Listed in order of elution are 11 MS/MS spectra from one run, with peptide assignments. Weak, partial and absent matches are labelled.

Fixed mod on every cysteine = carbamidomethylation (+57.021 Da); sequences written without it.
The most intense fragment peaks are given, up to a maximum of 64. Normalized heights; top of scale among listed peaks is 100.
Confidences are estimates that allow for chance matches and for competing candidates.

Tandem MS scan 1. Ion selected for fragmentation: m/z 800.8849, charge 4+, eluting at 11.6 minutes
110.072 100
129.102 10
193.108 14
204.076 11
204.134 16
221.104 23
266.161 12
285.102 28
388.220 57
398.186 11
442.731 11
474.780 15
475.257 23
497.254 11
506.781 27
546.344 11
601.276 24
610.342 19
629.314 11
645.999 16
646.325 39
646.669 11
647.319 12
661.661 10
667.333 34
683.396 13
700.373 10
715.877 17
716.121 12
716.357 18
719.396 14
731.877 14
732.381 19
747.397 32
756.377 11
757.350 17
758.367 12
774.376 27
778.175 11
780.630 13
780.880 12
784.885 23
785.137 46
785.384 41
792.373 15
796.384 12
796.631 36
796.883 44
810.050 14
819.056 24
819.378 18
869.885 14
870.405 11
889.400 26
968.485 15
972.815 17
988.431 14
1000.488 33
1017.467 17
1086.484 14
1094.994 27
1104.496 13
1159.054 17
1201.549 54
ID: HM[+15.9949]IVIHHKGGQAHHGTQNPSQDQGNSPSGK (confidence 0.98)
Elemental formula: C132H206N48O44S | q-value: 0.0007 | Protein: Semenogelin-2 (SEMG2, Q02383) | Position in protein: 124-153 | Observed mass: 3199.510 Da | Termini: one end was not made by the enzyme
Assigned peaks: immonium H (110.072) | y1-H2O (129.102) | y2 (204.134) | b2-CH4SO (221.104) | internal-HK (266.161) | b2 (285.102) | y4 (388.220) | b3 (398.186) | b7^2 (442.731) | y5 (475.257) | b4 (497.254) | b8^2 (506.781) | b5-CH4SO (546.344) | y12^2 (601.276) | b5 (610.342) | b17^3 (629.314) | y7 (646.325) | b18^3 (667.333) | b6-CH4SO (683.396) | b13^2 (731.877) | b13^2 M+1 (732.381) | b6 (747.397) | y8-H2O (756.377) | y8-NH3 (757.350) | y8 (774.376) | precursor-CH4SO^4 (784.885) | precursor-CH4SO^4 M+1 (785.137) | precursor-CH4SO^4 M+2 (785.384) | precursor-H2O^4 (796.384) | precursor-NH3^4 (796.631) | precursor-NH3^4 M+1 (796.883) | y17^2 (869.885) | y9 (889.400) | y28^3 (972.815) | b18^2 (1000.488) | y10 (1017.467) | y11-H2O (1086.484) | y22^2 (1094.994) | y11 (1104.496) | y23^2 (1159.054) | y12 (1201.549)

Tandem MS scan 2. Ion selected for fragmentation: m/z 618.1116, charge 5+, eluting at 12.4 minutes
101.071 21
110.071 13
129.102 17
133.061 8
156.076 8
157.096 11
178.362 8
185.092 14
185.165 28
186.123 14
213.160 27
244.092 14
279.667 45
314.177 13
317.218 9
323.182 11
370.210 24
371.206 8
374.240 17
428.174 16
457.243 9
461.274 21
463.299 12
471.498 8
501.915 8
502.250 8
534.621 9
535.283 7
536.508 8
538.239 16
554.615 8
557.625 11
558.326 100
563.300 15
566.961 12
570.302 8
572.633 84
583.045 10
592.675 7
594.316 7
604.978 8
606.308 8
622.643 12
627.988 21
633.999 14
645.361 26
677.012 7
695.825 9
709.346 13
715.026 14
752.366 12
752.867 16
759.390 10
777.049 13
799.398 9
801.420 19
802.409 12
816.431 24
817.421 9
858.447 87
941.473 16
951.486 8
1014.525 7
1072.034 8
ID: IVIHHKGGQAHHGTQNPSQDQGNSPSGKGL (confidence 0.99)
Elemental formula: C129H204N46O43 | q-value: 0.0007 | Protein: Semenogelin-2 (SEMG2, Q02383) | Position in protein: 126-155 | Observed mass: 3085.522 Da | Termini: one end was not made by the enzyme
Assigned peaks: immonium Q (101.071) | immonium H (110.071) | internal-PS-CO (157.096) | internal-PS (185.092) | a2 (185.165) | internal-KG (186.123) | b2 (213.160) | internal-QD (244.092) | y6^2 (279.667) | y7-H2O^2 (314.177) | y3 (317.218) | y7^2 (323.182) | internal-PSGK (370.210) | internal-KGGQ (371.206) | y4 (374.240) | y5 (461.274) | b4 (463.299) | b15^3 (534.621) | y6 (558.326) | b16^3 (572.633) | b17^3 (604.978) | b18^3 (633.999) | y7 (645.361) | b20^3 (715.026) | y8 (759.390) | y9-NH3 (799.398) | b15^2 (801.420) | y9 (816.431) | b16^2 (858.447) | b18-H2O^2 (941.473) | b19^2 (1014.525) | b20^2 (1072.034)

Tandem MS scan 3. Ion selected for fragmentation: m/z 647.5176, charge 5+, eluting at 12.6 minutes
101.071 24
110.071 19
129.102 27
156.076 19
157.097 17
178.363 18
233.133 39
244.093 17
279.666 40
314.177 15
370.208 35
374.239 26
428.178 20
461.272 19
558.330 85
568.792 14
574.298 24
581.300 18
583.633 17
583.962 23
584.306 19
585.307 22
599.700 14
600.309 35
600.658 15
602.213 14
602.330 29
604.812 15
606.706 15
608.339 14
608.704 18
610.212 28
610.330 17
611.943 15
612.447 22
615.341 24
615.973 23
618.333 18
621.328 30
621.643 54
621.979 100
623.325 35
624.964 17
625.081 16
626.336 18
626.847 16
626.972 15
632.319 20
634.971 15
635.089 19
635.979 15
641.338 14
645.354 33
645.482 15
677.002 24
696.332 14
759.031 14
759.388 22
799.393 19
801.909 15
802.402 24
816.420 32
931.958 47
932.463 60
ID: M[+15.9949]IVIHHKGGQAHHGTQNPSQDQGNSPSGKGL (confidence 0.90)
Elemental formula: C134H213N47O45S | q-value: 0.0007 | Protein: Semenogelin-2 (SEMG2, Q02383) | Position in protein: 125-155 | Observed mass: 3232.552 Da | Termini: one end was not made by the enzyme
Assigned peaks: immonium Q (101.071) | immonium H (110.071) | a2 (233.133) | y6^2 (279.666) | y7-H2O^2 (314.177) | internal-PSGK (370.208) | y4 (374.239) | internal-PSQD (428.178) | y5 (461.272) | y6 (558.330) | b16^3 (583.633) | b16^3 M+1 (583.962) | b5 (610.330) | b17^3 (621.643) | b17^3 M+1 (621.979) | y7 (645.354) | y8 (759.388) | y9-NH3 (799.393) | b15-H2O^2 (801.909) | b15-NH3^2 (802.402) | y9 (816.420) | b17^2 (931.958) | b17^2 M+1 (932.463)

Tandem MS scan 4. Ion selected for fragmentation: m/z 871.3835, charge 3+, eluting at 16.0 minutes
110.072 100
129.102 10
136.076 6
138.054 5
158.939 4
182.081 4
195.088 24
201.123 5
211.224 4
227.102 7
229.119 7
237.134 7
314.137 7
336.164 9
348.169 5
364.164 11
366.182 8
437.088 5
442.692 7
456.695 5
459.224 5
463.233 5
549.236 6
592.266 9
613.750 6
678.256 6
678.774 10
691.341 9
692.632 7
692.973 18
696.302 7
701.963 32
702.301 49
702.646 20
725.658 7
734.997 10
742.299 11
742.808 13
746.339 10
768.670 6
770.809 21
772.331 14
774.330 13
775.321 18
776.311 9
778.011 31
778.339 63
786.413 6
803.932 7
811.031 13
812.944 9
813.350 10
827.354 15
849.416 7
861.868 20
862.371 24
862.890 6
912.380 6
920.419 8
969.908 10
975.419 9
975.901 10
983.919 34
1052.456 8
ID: HGQEQ[+0.9840]GHHGQEEQGLSPEHVEVY (confidence 0.40); HGQ[+0.9840]EQGHHGQEEQGLSPEHVEVY (confidence 0.40); HGQEQGHHGQ[+0.9840]EEQGLSPEHVEVY (confidence 0.10)
The doubt is over which residue is modified.
Protein: Protamine-2 (PRM2, P04554) | Position in protein: 22-44 | Observed mass: 2611.129 Da
Assigned peaks (top candidate): immonium H (110.072) | immonium Y (136.076) | y1 (182.081) | b2 (195.088) | internal-SPE (314.137) | internal-PEH (364.164) | b8^2 (456.695) | internal-PEHV (463.233) | b10^2 (549.236) | b11^2 (613.750) | internal-PEHVEV (691.341) | b13^2 (742.299) | b14^2 (770.809) | b7 (775.321) | b15^2 (827.354) | b16-H2O^2 (861.868) | b16-NH3^2 (862.371) | b8 (912.380) | b18-NH3^2 (975.419) | b18^2 (983.919) | b19^2 (1052.456)

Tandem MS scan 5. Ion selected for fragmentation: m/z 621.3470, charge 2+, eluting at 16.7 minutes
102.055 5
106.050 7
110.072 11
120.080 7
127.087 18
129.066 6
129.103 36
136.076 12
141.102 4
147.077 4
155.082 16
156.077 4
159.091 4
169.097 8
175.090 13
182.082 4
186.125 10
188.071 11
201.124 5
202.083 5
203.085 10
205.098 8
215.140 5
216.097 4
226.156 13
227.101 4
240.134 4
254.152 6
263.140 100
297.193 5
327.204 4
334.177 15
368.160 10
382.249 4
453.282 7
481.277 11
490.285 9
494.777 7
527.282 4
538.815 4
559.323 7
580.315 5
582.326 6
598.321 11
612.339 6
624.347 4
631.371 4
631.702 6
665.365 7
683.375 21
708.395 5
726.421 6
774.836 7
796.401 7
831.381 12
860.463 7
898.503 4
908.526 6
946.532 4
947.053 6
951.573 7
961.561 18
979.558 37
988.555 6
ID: GPVKAETPKAPF (confidence 0.99)
Elemental formula: C58H92N14O16 | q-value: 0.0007 | Protein: IQ domain-containing protein N (IQCN, Q9H0B3) | Position in protein: 316-327 | Observed mass: 1240.679 Da | Termini: one end was not made by the enzyme
Assigned peaks: immonium E (102.055) | immonium F (120.080) | a2 (127.087) | internal-AP-CO (141.102) | b2 (155.082) | internal-AP (169.097) | a3 (226.156) | b3 (254.152) | y2 (263.140) | internal-PKA (297.193) | internal-TPK (327.204) | y3 (334.177) | b4 (382.249) | b5 (453.282) | b10-H2O^2 (481.277) | b10^2 (490.285) | y9^2 (494.777) | b11^2 (538.815) | y5 (559.323) | b6 (582.326) | precursor-H2O^2 (612.339) | b7-H2O (665.365) | b7 (683.375) | y8 (860.463) | b9 (908.526) | b10-H2O (961.561) | b10 (979.558) | y9 (988.555)

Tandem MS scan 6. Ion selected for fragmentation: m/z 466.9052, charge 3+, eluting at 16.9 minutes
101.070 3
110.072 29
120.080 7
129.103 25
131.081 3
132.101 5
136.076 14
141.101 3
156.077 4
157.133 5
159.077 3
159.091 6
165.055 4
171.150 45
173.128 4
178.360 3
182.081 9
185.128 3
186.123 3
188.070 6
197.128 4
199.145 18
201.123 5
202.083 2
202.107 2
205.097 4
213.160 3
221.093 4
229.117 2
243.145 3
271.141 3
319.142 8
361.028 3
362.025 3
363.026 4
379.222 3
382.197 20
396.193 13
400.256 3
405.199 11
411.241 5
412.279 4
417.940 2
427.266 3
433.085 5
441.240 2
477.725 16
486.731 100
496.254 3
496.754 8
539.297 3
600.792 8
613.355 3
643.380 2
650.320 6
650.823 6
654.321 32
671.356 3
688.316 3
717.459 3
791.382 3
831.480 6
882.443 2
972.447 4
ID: VVLDPRTPSDHY (confidence 0.90)
Elemental formula: C62H95N17O20 | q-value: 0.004 | Protein: Protein-glutamine gamma-glutamyltransferase 4 (TGM4, P49221) | Position in protein: 76-87 | Observed mass: 1397.694 Da
Assigned peaks: immonium H (110.072) | immonium Y (136.076) | a2 (171.150) | y1 (182.081) | b2 (199.145) | internal-LD-CO (201.123) | internal-VL (213.160) | internal-LD (229.117) | y2 (319.142) | y8-H2O^2 (477.725) | y8^2 (486.731) | internal-PRTPS (539.297) | y10^2 (600.792) | y11^2 (650.320) | y11^2 M+1 (650.823) | internal-PRTPSD (654.321) | y8 (972.447)

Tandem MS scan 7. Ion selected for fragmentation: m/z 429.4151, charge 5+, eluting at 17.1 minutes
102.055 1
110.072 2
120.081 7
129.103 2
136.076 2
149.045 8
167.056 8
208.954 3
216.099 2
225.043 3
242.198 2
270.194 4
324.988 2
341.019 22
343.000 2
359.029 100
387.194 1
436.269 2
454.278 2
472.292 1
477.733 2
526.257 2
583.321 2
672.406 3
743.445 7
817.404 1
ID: RLPSEFSQFPHGQKGQHY (confidence 0.90)
Elemental formula: C97H139N29O27 | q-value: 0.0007 | Protein: Semenogelin-1 (SEMG1, P04279) | Position in protein: 31-48 | Observed mass: 2142.039 Da | Termini: one end was not made by the enzyme
Assigned peaks: immonium E (102.055) | immonium H (110.072) | immonium F (120.081) | immonium Y (136.076) | a2 (242.198) | b2 (270.194) | b4-H2O (436.269) | b4 (454.278) | y8^2 (477.733) | y9^2 (526.257) | b5 (583.321)

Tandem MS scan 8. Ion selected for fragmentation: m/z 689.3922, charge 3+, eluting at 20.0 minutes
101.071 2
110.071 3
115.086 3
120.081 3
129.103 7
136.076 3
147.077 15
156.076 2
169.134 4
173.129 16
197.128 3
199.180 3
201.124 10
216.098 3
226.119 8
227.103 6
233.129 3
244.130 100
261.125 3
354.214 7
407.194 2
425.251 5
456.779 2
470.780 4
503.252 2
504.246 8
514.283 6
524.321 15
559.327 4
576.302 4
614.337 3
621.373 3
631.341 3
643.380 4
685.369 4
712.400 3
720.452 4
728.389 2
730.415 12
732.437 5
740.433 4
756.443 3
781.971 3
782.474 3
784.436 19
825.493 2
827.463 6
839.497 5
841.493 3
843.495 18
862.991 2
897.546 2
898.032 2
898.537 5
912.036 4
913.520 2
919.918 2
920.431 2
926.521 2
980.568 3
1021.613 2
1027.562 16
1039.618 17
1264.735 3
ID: SLSQSKVLPVPQKAVPYPQ (confidence 0.99)
Elemental formula: C95H156N24O27 | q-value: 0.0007 | Protein: Beta-casein (CSN2, P02666) | Position in protein: 179-197 | Observed mass: 2065.155 Da | Termini: one end was not made by the enzyme
Assigned peaks: immonium Q (101.071) | immonium Y (136.076) | y1 (147.077) | internal-PV-CO (169.134) | a2 (173.129) | internal-PV (197.128) | b2 (201.124) | internal-SQ (216.098) | y2-H2O (226.119) | y2-NH3 (227.103) | internal-PY-CO (233.129) | y2 (244.130) | internal-PY (261.125) | internal-PQK (354.214) | y3 (407.194) | internal-PQKA (425.251) | b9^2 (470.780) | b5 (503.252) | y4 (504.246) | y9^2 (514.283) | internal-PQKAV (524.321) | internal-PVPQKA (621.373) | b6 (631.341) | b7-H2O (712.400) | b7 (730.415) | b14^2 (732.437) | b15^2 (781.971) | y14^2 (782.474) | b8-H2O (825.493) | b8 (843.495) | b17^2 (912.036) | b10-H2O (1021.613) | y9 (1027.562) | b10 (1039.618) | b12 (1264.735)

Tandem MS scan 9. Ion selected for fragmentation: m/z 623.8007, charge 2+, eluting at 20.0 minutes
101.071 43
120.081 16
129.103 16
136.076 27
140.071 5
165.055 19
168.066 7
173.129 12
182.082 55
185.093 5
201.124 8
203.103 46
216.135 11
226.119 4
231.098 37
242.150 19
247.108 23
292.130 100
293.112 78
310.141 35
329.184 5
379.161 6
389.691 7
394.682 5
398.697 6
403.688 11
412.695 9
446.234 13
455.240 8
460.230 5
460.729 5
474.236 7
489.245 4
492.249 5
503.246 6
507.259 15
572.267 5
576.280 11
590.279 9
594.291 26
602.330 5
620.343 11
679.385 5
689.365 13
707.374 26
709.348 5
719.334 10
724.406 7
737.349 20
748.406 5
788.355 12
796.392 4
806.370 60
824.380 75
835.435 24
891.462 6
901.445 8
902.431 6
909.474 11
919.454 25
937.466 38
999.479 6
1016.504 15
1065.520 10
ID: TESKGSFSIQY (confidence 0.99)
Elemental formula: C55H83N13O20 | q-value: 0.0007 | Protein: Semenogelin-1 (SEMG1, P04279) | Position in protein: 57-67 | Observed mass: 1245.587 Da | Termini: one end was not made by the enzyme
Assigned peaks: immonium Q (101.071) | immonium F (120.081) | immonium Y (136.076) | internal-SI-CO (173.129) | y1 (182.082) | internal-SI (201.124) | a2 (203.103) | internal-SK (216.135) | b2 (231.098) | internal-IQ (242.150) | y2-H2O (292.130) | y2-NH3 (293.112) | y2 (310.141) | internal-SIQ (329.184) | internal-GSFS (379.161) | b8-H2O^2 (403.688) | b8^2 (412.695) | b9-H2O^2 (460.230) | b9-H2O^2 M+1 (460.729) | y4-H2O (492.249) | b5 (503.246) | b6-H2O (572.267) | b6 (590.279) | a7 (709.348) | b7-H2O (719.334) | b7 (737.349) | b8-H2O (806.370) | b8 (824.380) | a9 (909.474) | b9-H2O (919.454) | b9 (937.466) | y9-NH3 (999.479) | y9 (1016.504) | b10 (1065.520)

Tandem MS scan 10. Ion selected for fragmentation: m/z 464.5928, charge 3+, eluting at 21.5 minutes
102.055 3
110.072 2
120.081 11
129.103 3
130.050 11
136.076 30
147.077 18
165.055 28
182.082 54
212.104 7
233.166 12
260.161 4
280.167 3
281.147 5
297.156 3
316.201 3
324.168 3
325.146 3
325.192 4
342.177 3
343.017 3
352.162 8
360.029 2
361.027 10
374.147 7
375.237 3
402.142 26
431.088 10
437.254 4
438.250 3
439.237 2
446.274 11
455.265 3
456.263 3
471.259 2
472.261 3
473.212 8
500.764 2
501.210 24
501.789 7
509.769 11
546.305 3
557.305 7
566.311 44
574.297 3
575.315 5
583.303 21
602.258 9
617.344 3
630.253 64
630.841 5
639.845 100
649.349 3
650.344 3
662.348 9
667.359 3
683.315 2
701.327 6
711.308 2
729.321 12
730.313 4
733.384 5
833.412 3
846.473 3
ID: IFERIASEASRL (confidence 0.99)
Elemental formula: C61H102N18O19 | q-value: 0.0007 | Observed mass: 1390.757 Da | Termini: one end was not made by the enzyme
Assigned peaks: immonium E (102.055) | immonium F (120.081) | a2 (233.166) | y3 (375.237) | y4 (446.274) | b9-NH3^2 (500.764) | y9^2 (501.789) | b4 (546.305) | y5-H2O (557.305) | y10^2 (566.311) | y5 (575.315) | b11^2 (630.841) | y11^2 (639.845) | y6 (662.348) | y7 (733.384) | y8 (846.473)

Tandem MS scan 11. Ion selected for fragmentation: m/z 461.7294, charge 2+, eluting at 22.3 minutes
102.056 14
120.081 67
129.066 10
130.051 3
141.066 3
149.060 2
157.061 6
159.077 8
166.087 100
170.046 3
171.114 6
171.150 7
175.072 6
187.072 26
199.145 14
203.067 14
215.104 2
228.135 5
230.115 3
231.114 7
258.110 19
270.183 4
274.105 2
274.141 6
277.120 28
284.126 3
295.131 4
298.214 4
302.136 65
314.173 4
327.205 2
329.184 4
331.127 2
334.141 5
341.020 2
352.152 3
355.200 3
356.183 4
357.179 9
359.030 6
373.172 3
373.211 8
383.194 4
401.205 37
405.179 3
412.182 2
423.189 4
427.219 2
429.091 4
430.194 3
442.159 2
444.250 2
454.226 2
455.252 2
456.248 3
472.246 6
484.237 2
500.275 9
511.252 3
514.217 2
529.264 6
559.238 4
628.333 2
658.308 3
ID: SDVVVAGEF (confidence 0.99)
Elemental formula: C41H63N9O15 | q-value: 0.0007 | Observed mass: 921.444 Da | Termini: one end was not made by the enzyme
Assigned peaks: immonium E (102.056) | immonium F (120.081) | internal-AG (129.066) | internal-GE-CO (159.077) | y1 (166.087) | internal-VA (171.114) | internal-VV-CO (171.150) | a2 (175.072) | internal-GE (187.072) | internal-VV (199.145) | b2 (203.067) | internal-DV (215.104) | internal-VAG (228.135) | internal-AGE (258.110) | internal-VVA (270.183) | a3 (274.141) | y2-H2O (277.120) | b3-H2O (284.126) | y2 (295.131) | internal-VVV (298.214) | b3 (302.136) | internal-DVV (314.173) | internal-VVAG (327.205) | y3-H2O (334.141) | y3 (352.152) | internal-VAGE (357.179) | a4 (373.211) | b4-H2O (383.194) | b4 (401.205) | y4-H2O (405.179) | y4 (423.189) | b5 (500.275) | b7 (628.333)

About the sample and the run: The sample under study is from Homo sapiens. Sample details: material: sperm; extract: acid-extracted protamines, gel bands of protamine 1 and 2. Proteins were cut into peptides with chymotrypsin. The instrument was Orbitrap Fusion Lumos.